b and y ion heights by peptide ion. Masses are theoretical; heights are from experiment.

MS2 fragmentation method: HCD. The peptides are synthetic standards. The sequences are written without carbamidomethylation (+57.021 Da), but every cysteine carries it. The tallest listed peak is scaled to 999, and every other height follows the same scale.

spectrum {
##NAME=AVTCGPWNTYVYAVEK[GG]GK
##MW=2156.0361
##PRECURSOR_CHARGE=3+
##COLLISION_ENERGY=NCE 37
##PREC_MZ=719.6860
MZ | norm. int. | annotation
----- | ----- | -----
147.113 | 160 | y(1)
171.113 | 529 | b(2)
204.134 | 230 | y(2)
272.160 | 120 | b(3)
446.272 | 999 | y(3)
489.213 | 50 | b(5)
575.315 | 759 | y(4)
674.383 | 639 | y(5)
745.420 | 759 | y(6)
772.345 | 100 | b(7)
886.388 | 90 | b(8)
908.484 | 849 | y(7)
987.435 | 160 | b(9)
1007.552 | 330 | y(8)
1170.615 | 120 | y(9)
1271.663 | 40 | y(10)
1385.706 | 40 | y(11)
}

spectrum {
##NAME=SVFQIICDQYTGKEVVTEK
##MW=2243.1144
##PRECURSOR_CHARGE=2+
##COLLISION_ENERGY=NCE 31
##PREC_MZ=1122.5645
MZ | norm. int. | annotation
----- | ----- | -----
147.113 | 160 | y(1)
187.108 | 230 | b(2)
334.176 | 220 | b(3)
377.203 | 679 | y(3)
462.235 | 999 | b(4)
476.271 | 440 | y(4)
575.319 | 789 | b(5)
688.403 | 150 | b(6)
704.383 | 180 | y(6)
778.867 | 130 | y(13)++
832.477 | 30 | y(7)
835.398 | 250 | b(14)++
889.499 | 340 | y(8)
891.951 | 160 | y(15)++
955.980 | 150 | y(16)++
990.547 | 380 | y(9)
1029.514 | 360 | y(17)++
1091.519 | 100 | b(9)
1153.610 | 270 | y(10)
1254.582 | 40 | b(10)
1281.668 | 270 | y(11)
1396.695 | 210 | y(12)
1556.726 | 440 | y(13)
1669.789 | 340 | b(14)
1782.894 | 30 | y(15)
}

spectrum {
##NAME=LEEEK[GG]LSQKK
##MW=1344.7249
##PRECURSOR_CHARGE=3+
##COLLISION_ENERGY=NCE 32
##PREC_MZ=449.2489
MZ | norm. int. | annotation
----- | ----- | -----
147.113 | 380 | y(1)
243.134 | 470 | b(2)
245.653 | 20 | y(4)++
275.208 | 350 | y(2)
372.177 | 100 | b(3)
403.266 | 130 | y(3)
423.264 | 270 | y(6)++
487.785 | 260 | y(7)++
490.298 | 999 | y(4)
501.219 | 130 | b(4)
552.306 | 649 | y(8)++
603.382 | 689 | y(5)
616.828 | 839 | y(9)++
743.357 | 50 | b(5)
845.520 | 230 | y(6)
974.563 | 150 | y(7)
}

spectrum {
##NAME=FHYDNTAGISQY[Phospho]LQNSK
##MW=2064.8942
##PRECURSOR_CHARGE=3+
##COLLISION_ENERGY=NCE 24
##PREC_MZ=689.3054
MZ | norm. int. | annotation
----- | ----- | -----
147.113 | 120 | y(1)
234.145 | 80 | y(2)
285.135 | 70 | b(2)
348.188 | 120 | y(3)
416.684 | 20 | y(6)++
425.180 | 30 | b(7)++
448.198 | 20 | b(3)
453.691 | 150 | b(8)++
476.246 | 110 | y(4)
480.713 | 190 | y(7)++
510.233 | 100 | b(9)++
524.229 | 979 | y(8)++
553.749 | 180 | b(10)++
580.771 | 60 | y(9)++
589.330 | 280 | y(5)
739.293 | 100 | b(12)++
778.315 | 150 | b(6)
832.360 | 579 | y(6)
849.353 | 220 | b(7)
906.374 | 999 | b(8)
960.419 | 260 | y(7)
1019.458 | 569 | b(9)
1047.451 | 849 | y(8)
1106.490 | 110 | b(10)
1217.556 | 130 | y(10)
}

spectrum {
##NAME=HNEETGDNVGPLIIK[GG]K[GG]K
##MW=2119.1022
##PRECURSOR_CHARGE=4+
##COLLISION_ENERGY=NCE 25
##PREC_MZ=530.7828
MZ | norm. int. | annotation
----- | ----- | -----
147.113 | 30 | y(1)
252.109 | 50 | b(2)
306.125 | 40 | b(5)++
356.569 | 20 | y(7)+++
372.740 | 40 | y(4)++
375.577 | 10 | y(8)+++
381.152 | 80 | b(3)
389.251 | 70 | y(2)
392.149 | 20 | b(7)++
429.282 | 40 | y(5)++
446.614 | 20 | y(10)+++
449.170 | 50 | b(8)++
485.824 | 20 | y(6)++
498.704 | 70 | b(9)++
510.194 | 280 | b(4)
534.350 | 310 | y(7)++
562.861 | 999 | y(8)++
611.242 | 120 | b(5)
612.395 | 220 | y(9)++
631.389 | 120 | y(3)
668.263 | 100 | b(6)
669.417 | 150 | y(10)++
726.930 | 70 | y(11)++
744.473 | 200 | y(4)
755.441 | 100 | y(12)++
783.290 | 160 | b(7)
857.557 | 120 | y(5)
897.333 | 340 | b(8)
970.641 | 30 | y(6)
996.402 | 20 | b(9)
1067.693 | 30 | y(7)
1124.715 | 40 | y(8)
}

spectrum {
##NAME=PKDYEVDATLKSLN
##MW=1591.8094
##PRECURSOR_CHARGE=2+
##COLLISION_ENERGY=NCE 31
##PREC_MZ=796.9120
MZ | norm. int. | annotation
----- | ----- | -----
133.061 | 320 | y(1)
226.155 | 869 | b(2)
246.145 | 150 | y(2)
333.177 | 120 | y(3)
341.182 | 579 | b(3)
461.272 | 579 | y(4)
504.245 | 250 | b(4)
574.356 | 220 | y(5)
630.827 | 210 | b(11)++
633.288 | 470 | b(5)
674.343 | 759 | b(12)++
675.404 | 250 | y(6)
730.885 | 999 | b(13)++
732.356 | 599 | b(6)
746.441 | 400 | y(7)
748.386 | 470 | y(13)++
847.383 | 380 | b(7)
861.468 | 440 | y(8)
918.420 | 250 | b(8)
960.536 | 350 | y(9)
1019.468 | 380 | b(9)
1089.579 | 240 | y(10)
1132.552 | 579 | b(10)
1252.642 | 200 | y(11)
1260.647 | 240 | b(11)
1347.679 | 60 | b(12)
1367.669 | 370 | y(12)
}